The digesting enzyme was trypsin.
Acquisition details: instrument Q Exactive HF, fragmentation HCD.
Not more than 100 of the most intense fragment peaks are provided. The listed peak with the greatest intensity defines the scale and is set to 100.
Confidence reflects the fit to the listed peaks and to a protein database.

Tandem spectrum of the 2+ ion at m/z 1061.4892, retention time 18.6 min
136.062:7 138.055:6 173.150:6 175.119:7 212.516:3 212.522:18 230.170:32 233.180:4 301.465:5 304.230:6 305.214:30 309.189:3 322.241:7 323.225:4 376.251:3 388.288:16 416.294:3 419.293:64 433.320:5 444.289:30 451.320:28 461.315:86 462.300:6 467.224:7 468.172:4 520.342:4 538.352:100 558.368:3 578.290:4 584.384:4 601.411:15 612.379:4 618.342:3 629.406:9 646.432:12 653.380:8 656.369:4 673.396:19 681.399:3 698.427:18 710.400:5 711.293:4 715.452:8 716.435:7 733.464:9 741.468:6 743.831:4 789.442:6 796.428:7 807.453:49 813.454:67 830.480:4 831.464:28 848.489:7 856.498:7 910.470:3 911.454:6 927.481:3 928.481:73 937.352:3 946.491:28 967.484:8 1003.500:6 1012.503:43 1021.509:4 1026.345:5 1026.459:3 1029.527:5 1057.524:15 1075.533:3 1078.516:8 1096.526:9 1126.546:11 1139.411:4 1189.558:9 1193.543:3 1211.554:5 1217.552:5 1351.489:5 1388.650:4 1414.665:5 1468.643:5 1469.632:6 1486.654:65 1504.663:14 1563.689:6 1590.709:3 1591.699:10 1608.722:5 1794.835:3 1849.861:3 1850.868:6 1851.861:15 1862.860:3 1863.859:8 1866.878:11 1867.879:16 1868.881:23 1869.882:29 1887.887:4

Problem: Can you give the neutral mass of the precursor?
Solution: Result 2120.964 Da; calc: (m/z − 1.00728) × 2.

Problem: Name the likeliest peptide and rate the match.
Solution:
* (+304.21)-RPAS(+79.97)DDEC(+57.02)PGDSK(+304.21) (confidence 99%)

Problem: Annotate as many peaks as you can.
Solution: {"intact tag": 305.214, "a(1)": 433.320, "y(1)": 451.320, "b(1)": 461.315, "y(2)-H2O": 520.342, "y(2)": 538.352, "b(2)": 558.368, "a(3)": 601.411, "b(3)-NH3": 612.379, "b(3)": 629.406, "y(3)": 653.380, "b(4)-H3PO4": 698.427, "y(4)": 710.400, "b(11)-H3PO4^2": 743.831, "y(5)-H2O": 789.442, "y(5)": 807.453, "b(5)-H3PO4": 813.454, "b(6)-H3PO4": 928.481, "y(6)": 967.484, "prec-H3PO4^2": 1012.503, "b(6)": 1026.459, "b(7)-H3PO4": 1057.524, "y(7)-H2O": 1078.516, "y(7)": 1096.526, "y(8)-H2O": 1193.543, "y(8)": 1211.554, "b(8)-H3PO4": 1217.552, "b(11)-H3PO4": 1486.654, "y(12)-H3PO4": 1563.689}